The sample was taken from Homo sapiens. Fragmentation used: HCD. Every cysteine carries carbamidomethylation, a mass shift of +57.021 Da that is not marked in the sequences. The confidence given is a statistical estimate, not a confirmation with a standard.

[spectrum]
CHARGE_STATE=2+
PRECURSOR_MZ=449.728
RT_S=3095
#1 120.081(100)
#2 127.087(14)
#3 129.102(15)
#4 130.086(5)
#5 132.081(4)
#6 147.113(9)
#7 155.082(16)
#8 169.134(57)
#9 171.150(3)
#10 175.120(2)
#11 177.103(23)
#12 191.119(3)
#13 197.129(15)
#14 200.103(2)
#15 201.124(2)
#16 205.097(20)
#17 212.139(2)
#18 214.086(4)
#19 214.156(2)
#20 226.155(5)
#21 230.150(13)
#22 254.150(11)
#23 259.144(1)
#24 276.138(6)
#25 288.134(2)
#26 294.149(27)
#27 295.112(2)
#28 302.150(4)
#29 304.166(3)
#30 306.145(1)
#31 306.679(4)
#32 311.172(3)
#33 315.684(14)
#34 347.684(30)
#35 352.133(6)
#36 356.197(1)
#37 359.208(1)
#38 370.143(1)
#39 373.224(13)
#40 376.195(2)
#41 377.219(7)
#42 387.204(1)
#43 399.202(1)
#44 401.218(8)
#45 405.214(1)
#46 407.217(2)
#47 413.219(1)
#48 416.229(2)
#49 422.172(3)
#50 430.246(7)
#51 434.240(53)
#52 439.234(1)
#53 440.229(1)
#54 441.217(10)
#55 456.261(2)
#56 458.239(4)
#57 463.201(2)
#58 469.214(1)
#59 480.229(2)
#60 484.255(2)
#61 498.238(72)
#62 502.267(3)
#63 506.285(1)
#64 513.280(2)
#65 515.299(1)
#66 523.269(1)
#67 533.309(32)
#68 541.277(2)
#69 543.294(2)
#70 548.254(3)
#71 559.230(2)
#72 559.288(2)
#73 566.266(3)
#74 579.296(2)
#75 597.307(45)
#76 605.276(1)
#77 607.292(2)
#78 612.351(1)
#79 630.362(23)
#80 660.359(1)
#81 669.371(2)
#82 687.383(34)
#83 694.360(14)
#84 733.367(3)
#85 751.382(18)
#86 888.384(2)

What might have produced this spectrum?
#1 FGPVGFM(+15.99)K (confident)

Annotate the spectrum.
Imm-F (120.081), y4+ (498.238), internal PV-CO (169.134), y4-CH4SO+ (434.240), y5+ (597.307), y7-CH4SO+ (687.383), y5-CH4SO+ (533.309), y6++ (347.684), y2+ (294.149), a2+ (177.103), y6-CH4SO+ (630.362), b2+ (205.097), y7+ (751.382), internal GP (155.082), internal PV (197.129), y1-H2O+ (129.102), y6-CH4SO++ (315.684), internal GP-CO (127.087), y6+ (694.360), y2-CH4SO+ (230.150), a4+ (373.224), internal GPV (254.150), y3+ (441.217), y1+ (147.113), b4+ (401.218), y3-CH4SO+ (377.219), a5+ (430.246), internal GFM(+15.99) (352.133), y2-H2O+ (276.138), y1-NH3+ (130.086), b5+ (458.239), b3+ (302.150), internal VGF (304.166), internal GPVG (311.172), internal PVGFM(+15.99) (548.254), internal FM(+15.99) (295.112), y7++ (376.195), y4-H2O+ (480.229), b5-H2O+ (440.229)

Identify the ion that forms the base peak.
m/z 120.081 corresponds to Imm-F, i.e. the immonium ion of phenylalanine.